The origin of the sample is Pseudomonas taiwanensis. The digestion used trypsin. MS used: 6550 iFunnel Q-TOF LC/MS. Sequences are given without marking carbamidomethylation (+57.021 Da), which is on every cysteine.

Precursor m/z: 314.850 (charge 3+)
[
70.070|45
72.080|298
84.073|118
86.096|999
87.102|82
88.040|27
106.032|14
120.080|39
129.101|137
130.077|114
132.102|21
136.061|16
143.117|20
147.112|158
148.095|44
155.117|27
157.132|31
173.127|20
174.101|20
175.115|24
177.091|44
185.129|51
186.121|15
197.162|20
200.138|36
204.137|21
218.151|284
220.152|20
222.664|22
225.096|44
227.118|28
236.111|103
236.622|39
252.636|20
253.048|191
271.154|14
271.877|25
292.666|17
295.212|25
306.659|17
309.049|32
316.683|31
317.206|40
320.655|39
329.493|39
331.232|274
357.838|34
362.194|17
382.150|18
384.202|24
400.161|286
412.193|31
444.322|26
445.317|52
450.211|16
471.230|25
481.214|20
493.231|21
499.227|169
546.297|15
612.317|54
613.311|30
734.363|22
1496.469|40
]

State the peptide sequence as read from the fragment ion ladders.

From precursor m/z 314.850 and charge 3+, the neutral mass comes to 941.528 Da.

y fragments, read from the C-terminus, starting with one water and one proton (19.018):
y1 147.112: +128.094 = K
y2 218.151: +71.039 = A
y3 331.232: +113.081 = L/I
y4 444.322: +113.090 = L/I
Spacing between the final y ion and MH+: 498.21 = an open gap

Starting from a proton (1.007), the b series reads from the N-terminus:
b ion 400.161: +399.154 = an open gap
b ion 499.227: +99.066 = V
b ion 612.317: +113.090 = L/I
Gap between the last b ion and the whole peptide (MH+, less water): 312.21 = perhaps R + R

What the steps support is {399.154}VLLAK; they leave the rest open. L is written for L/I.

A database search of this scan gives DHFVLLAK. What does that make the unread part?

DHF weighs 399.154, for the gap of 399.154.
Its calculated mass is 941.533 Da, and the precursor gives 941.528.

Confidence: secure
Peak annotations:
147.112  y1+
218.151  y2+
331.232  y3+
444.322  y4+
222.664  y4++
400.161  b3+
499.227  b4+
612.317  b5+
306.659  b5++
129.101  y1-H2O+
200.138  y2-H2O+
382.150  b3-H2O+
481.214  b4-H2O+
88.040  a1+
225.096  a2+
157.132  int LA-CO
185.129  int LA
384.202  int HFV
72.080  Imm-V
86.096  Imm-L/I
120.080  Imm-F